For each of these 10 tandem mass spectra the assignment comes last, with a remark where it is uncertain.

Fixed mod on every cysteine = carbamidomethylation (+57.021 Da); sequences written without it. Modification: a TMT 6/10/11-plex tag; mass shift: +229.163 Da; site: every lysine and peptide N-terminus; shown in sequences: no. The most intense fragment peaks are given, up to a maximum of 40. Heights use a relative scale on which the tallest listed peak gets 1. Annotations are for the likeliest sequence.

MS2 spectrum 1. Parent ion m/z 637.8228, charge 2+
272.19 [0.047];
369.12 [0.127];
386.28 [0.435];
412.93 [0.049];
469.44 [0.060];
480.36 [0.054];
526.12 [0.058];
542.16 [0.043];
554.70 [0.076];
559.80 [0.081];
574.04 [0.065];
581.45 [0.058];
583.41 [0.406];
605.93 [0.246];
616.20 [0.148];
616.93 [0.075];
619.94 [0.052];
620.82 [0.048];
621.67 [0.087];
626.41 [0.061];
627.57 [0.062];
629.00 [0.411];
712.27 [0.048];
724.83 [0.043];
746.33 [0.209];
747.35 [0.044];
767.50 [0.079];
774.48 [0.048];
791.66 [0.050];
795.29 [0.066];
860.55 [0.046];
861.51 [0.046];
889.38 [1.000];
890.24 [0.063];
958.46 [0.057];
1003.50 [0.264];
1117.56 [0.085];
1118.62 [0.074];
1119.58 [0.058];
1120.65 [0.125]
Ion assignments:
ion	m/z
b5	889.38
y3	386.28
precursor-H2O++	629.00
b6	1003.50
a4	746.33
y3-NH3	369.12
y6	795.29
b5 M+1	890.24
y7	958.46
b2	480.36
b4	774.48
y2	272.19
a5	861.51
Match: SYFFDNPR
Probability correct: 99%

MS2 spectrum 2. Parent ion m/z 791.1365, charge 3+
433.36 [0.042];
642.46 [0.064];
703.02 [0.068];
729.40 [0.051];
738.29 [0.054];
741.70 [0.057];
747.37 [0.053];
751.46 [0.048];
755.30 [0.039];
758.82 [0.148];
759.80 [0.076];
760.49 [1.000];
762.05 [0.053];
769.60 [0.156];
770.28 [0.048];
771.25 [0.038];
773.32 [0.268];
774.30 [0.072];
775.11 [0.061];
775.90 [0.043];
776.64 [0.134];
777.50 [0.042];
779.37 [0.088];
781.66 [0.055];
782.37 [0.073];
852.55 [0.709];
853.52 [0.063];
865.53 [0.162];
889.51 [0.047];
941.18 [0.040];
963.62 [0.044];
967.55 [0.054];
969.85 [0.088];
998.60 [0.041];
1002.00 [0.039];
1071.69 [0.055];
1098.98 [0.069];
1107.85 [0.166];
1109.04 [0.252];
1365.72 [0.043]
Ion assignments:
ion	m/z
b11++	760.49
y8	852.55
b13++	865.53
b6	776.64
b10++	703.02
y6	642.46
y8 M+1	853.52
y9	967.55
b11-H2O++	751.46
b7	889.51
b15++	963.62
b6 M+1	777.50
Match: GTSSTILSAKDPLPVIASR
Probability correct: 90%

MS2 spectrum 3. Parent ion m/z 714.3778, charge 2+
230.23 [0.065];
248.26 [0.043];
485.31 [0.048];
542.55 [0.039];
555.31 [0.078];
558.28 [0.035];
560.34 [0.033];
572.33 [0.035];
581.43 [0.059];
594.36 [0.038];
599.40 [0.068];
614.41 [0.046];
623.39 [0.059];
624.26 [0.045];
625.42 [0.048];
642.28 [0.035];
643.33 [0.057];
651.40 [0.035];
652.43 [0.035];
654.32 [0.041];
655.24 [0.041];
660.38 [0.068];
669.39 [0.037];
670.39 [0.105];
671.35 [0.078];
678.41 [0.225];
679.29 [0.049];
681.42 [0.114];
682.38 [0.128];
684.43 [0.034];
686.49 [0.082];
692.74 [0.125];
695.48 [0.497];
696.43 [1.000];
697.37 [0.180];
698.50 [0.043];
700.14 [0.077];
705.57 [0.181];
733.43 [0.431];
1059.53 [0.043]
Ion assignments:
ion	m/z
y6	695.48
b4	733.43
y6-NH3	678.41
precursor-H2O++	705.57
y5-NH3	581.43
y6-NH3 M+1	679.29
b7	1059.53
Match: TTWDPTQPPR
Probability correct: 60%
Alternatives: another sequence or form (confidence 40%)

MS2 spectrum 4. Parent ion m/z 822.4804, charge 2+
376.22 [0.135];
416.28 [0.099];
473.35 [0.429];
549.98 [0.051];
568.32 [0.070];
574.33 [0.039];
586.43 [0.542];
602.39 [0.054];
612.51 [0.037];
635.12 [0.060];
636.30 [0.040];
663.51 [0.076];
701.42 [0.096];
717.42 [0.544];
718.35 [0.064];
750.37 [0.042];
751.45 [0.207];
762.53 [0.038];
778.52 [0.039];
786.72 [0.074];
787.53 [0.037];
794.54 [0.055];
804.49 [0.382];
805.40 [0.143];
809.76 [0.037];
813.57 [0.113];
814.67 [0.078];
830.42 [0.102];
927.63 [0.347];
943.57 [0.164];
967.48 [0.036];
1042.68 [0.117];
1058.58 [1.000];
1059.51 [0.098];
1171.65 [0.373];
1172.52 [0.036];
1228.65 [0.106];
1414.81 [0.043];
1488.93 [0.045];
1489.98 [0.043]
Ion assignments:
ion	m/z
b6	1058.58
b3	717.42
y3	586.43
y2	473.35
b7	1171.65
y6	927.63
b5	943.57
y1	376.22
y7	1042.68
precursor-H2O++	813.57
y8	1228.65
b4	830.42
b1	416.28
b6 M+1	1059.51
y4	701.42
b3 M+1	718.35
b2	602.39
a2	574.33
b7 M+1	1172.52
Match: WWDIIDIPK
Probability correct: 99%

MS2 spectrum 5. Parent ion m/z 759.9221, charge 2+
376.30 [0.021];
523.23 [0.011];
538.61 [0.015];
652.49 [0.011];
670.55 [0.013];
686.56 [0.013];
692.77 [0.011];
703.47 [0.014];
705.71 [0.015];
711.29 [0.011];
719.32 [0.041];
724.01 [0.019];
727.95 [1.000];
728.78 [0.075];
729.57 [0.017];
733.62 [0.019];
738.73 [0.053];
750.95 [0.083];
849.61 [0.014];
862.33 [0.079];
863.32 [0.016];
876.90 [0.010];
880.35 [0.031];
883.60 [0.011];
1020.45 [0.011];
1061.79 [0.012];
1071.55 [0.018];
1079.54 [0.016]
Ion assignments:
ion	m/z
precursor-H2O++	750.95
y1	376.30
Match: M[Oxidation]ASTNVFFK
Probability correct: 90%

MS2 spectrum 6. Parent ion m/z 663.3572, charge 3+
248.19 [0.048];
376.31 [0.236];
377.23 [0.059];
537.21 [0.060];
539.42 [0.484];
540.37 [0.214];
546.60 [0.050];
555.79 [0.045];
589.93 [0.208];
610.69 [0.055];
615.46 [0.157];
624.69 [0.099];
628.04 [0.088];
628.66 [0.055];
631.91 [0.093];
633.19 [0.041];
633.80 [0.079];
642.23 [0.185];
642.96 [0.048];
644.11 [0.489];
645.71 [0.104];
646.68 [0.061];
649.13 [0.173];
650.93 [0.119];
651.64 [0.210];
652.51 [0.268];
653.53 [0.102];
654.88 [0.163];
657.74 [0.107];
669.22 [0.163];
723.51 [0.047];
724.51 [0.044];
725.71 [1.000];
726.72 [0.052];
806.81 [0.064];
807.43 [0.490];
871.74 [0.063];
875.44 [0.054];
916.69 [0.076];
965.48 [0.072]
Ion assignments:
ion	m/z
b12++	725.71
y2	539.42
y3	652.51
y1	376.31
y2 M+1	540.37
b9++	589.93
b11++	669.22
y3 M+1	653.53
b10-H2O++	624.69
y1 M+1	377.23
b6	875.44
y4	723.51
Match: DTQTSITDSSAIYK
Probability correct: 90%

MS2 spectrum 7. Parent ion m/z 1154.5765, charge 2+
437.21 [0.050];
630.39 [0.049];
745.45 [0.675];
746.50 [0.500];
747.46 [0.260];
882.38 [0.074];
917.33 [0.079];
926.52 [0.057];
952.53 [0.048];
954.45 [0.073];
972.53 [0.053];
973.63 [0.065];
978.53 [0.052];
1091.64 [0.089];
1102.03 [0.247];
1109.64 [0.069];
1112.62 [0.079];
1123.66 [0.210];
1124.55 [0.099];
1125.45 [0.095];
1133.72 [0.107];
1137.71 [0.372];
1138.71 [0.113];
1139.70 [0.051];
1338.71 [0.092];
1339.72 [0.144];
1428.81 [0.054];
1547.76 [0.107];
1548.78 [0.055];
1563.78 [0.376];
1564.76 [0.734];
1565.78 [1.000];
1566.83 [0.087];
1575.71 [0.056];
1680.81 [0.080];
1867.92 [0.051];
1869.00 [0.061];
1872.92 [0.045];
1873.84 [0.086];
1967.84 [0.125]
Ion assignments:
ion	m/z
b5	745.45
y14	1563.78
b11-NH3	1339.72
b11-H2O	1338.71
b7-NH3	954.45
y3	437.21
b4	630.39
y8	952.53
Match: LVGMDPEQASVANQSDYVR
Probability correct: 90%

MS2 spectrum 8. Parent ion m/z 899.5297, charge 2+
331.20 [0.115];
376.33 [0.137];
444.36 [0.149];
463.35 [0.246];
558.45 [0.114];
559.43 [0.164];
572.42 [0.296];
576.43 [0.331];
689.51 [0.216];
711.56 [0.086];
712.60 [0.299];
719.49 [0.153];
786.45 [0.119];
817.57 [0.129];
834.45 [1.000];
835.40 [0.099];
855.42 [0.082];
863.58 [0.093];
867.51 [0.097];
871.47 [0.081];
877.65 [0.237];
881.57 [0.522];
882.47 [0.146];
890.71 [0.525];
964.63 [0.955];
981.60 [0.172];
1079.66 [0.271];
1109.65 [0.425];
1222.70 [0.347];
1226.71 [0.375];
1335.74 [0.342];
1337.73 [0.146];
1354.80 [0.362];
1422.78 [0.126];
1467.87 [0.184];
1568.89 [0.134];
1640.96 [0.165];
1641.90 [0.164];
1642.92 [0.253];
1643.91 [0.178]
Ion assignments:
ion	m/z
b5	834.45
y6	964.63
precursor-H2O++	890.71
b7	1109.65
y8	1226.71
y9	1354.80
b8	1222.70
b9	1335.74
y3	576.43
b3	572.42
y7	1079.66
y2	463.35
y4	689.51
y10	1467.87
b6	981.60
y3-NH3	559.43
b4	719.49
b2	444.36
y9-NH3	1337.73
y1	376.33
y5	817.57
b10	1422.78
b1	331.20
y3-H2O	558.45
b5 M+1	835.40
Match: TIQFDFQILSK
Probability correct: 99%

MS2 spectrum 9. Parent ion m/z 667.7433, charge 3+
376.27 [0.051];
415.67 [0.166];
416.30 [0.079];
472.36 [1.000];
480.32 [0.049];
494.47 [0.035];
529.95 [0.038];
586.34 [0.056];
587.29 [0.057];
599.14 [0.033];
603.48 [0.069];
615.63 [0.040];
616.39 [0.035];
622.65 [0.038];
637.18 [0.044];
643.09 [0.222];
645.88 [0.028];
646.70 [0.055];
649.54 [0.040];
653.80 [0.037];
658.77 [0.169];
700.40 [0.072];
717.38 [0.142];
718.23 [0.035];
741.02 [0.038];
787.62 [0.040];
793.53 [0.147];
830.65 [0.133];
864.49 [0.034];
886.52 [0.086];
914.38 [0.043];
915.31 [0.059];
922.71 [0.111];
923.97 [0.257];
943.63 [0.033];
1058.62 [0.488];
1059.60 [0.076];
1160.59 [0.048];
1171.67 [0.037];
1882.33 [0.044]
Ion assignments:
ion	m/z
b5++	472.36
b6	1058.62
y7++	643.09
y3++ or b4++	415.67
y9++	793.53
b3	717.38
y3	830.65
b1	416.30
b6 M+1	1059.60
y1	376.27
b7	1171.67
b3 M+1	718.23
Match: WWDIIDIPKK
Probability correct: 99%

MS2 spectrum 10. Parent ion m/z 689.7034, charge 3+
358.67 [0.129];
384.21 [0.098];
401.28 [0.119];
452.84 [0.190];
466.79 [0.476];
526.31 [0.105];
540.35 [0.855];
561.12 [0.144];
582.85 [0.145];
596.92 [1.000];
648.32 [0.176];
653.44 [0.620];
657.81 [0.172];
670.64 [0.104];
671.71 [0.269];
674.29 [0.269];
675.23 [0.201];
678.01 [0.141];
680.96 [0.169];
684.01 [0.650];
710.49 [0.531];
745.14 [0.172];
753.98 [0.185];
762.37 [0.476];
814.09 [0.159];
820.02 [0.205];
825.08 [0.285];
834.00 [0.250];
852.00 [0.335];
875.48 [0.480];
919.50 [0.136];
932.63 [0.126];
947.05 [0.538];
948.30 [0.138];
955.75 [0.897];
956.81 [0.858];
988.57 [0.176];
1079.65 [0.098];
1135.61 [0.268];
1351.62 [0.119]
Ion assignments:
ion	m/z
b6++	596.92
b5++	540.35
precursor-H2O+++	684.01
b7++	653.44
b12++	947.05
b8++	710.49
y7	875.48
b4++	466.79
y6	762.37
b10-H2O++	825.08
y9	1135.61
b10++	834.00
b9++	753.98
y8	988.57
y5	648.32
b9-H2O++	745.14
b2++	358.67
b4	932.63
y11	1351.62
y3	401.28
y3-NH3	384.21
b5	1079.65
Match: KESEFLLNSCPER
Probability correct: 99%

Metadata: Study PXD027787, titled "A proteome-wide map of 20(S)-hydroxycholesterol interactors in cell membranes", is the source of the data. Sample origin: Mus musculus. Biotinylated probe pulldowns from NIH3T3 cell lysates; on-bead reduction, alkylation and trypsin digestion; C18 stage-tip desalting; TMT6/TMT10 labelling or label-free; Orbitrap Eclipse with real-time search and Q Exactive HF. Recorded for this sample: strain: NIH3T3; material: cell lysate; extract: biotinylated 20(S)-hydroxycholesterol probe pulldown; method: TMT6plex labelling, real-time search. The digest was prepared with trypsin. Method used for fragmentation: CID. Low-resolution MS/MS; allow 0.5 m/z on fragment masses.